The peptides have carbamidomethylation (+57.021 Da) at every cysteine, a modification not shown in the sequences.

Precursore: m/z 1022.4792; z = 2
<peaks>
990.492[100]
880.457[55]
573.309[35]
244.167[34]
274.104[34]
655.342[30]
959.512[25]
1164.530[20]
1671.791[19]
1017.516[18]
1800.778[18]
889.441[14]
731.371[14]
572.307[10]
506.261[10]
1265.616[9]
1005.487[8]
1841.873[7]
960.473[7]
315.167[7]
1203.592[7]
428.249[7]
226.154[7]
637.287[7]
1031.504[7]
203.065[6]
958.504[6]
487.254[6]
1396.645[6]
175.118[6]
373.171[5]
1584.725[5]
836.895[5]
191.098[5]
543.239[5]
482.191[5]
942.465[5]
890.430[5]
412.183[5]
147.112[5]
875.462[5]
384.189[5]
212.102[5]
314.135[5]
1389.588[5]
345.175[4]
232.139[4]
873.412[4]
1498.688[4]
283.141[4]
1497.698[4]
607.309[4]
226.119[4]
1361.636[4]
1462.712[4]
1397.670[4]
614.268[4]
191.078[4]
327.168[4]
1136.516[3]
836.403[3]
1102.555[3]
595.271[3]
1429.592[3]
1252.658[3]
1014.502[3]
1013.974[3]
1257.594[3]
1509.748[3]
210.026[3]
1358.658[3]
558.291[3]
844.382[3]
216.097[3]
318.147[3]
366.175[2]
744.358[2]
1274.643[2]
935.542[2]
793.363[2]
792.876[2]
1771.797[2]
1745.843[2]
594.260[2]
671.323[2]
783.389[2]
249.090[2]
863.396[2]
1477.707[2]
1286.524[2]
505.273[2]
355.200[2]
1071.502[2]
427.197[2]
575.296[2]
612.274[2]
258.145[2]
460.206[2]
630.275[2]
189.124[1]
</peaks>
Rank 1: SDAVSSTMTFHPQPAGGEPK (high)
Monoisotopic mass: 2042.9368 Da; Precursor error: +3.5 ppm; Share of listed intensity explained: 41%; Backbone bonds with an ion: 15 of 19; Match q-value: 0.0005; From protein: Peptidase M16 inactive domain protein (SRIMR7_10005, A0ABY3YWU7); Protein positions: 2-21; Neutral mass: 2042.944 Da; Order taken from the database: S1-D2, T9-F10, G16-E18
Peak assignments: 880.46 = y9+ | 244.17 = y2+ | 274.10 = b3+ | 655.34 = y7+ | 1671.79 = y16+ | 1017.52 = y10+ | 1800.78 = b18+ | 1265.62 = y12+ | 1841.87 = y18+ | 226.15 = y2-H2O+ | 203.07 = b2+ | 487.25 = y5+ | 1396.65 = y13+ | 373.17 = b4+ | 1584.73 = y15+ | 412.18 = internal PAGGE | 147.11 = y1+ | 1389.59 = b13+ | 345.18 = a4+ | 283.14 = internal PAGG | 1497.70 = y14+ | 226.12 = internal PAG | 836.40 = y16++ | 1013.97 = precursor-NH3++ | 558.29 = y6+ | 792.88 = y15++ | 783.39 = y8+ | 355.20 = y3-H2O+ | 258.15 = internal AVS | 460.21 = b5+ | 630.28 = b7-H2O+

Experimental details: Biological source: Streptomyces rimosus subsp. rimosus. Conditions of this sample: material: cells. The protease here was trypsin. The mass spectrometer used for acquisition was Q Exactive HF. Charge deconvolution was applied to those fragments whose charge was readable.